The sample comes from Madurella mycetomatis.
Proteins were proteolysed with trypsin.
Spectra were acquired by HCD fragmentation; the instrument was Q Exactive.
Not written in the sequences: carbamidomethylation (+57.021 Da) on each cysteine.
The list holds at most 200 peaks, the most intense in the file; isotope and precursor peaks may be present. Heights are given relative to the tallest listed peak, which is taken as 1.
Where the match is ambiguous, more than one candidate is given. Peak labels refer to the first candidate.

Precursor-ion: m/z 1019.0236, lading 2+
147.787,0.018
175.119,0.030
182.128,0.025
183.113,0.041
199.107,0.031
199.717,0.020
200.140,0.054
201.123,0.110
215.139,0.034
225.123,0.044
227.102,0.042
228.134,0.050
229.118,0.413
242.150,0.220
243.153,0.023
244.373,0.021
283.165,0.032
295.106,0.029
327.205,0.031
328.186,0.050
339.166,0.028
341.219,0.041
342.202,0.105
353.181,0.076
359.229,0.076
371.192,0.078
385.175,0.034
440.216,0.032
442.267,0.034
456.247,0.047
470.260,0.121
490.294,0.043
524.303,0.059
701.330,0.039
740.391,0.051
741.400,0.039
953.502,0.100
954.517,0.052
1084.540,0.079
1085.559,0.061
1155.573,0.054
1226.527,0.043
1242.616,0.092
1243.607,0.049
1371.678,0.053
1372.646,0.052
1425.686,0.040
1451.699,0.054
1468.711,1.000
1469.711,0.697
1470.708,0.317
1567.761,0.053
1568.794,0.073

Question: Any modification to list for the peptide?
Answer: No, there is none to report.

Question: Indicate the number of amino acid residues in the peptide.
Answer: The peptide has 19 residues.

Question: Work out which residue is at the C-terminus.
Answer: Arginine, written R.

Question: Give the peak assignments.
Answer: 175.119 -> y1 | 199.107 -> PE-CO internal | 200.140 -> QV-CO internal | 201.123 -> a2 | 215.139 -> TL internal | 227.102 -> PE internal | 228.134 -> QV internal | 229.118 -> b2 | 242.150 -> IQ internal | 243.153 -> IQ internal isotope | 341.219 -> IQV internal | 342.202 -> b3 | 353.181 -> EIQ-H2O internal | 371.192 -> EIQ internal | 442.267 -> a4 | 470.260 -> b4 | 490.294 -> y4 | 740.391 -> y6 | 741.400 -> y6 isotope | 953.502 -> b9 | 1084.540 -> b10 | 1155.573 -> y11 | 1242.616 -> y12 | 1451.699 -> y14-NH3 | 1468.711 -> y14 | 1469.711 -> y14 isotope | 1470.708 -> y14 2nd isotope | 1567.761 -> y15

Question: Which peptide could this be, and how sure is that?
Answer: VEIQVPESAMGGVYSTLTR
Confidence in the match: 99%
Other possibilities: n/a

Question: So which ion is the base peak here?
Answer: Identity of m/z 1468.711: y14 - the last 14 residues (PESAMGGVYSTLTR), charge 1+.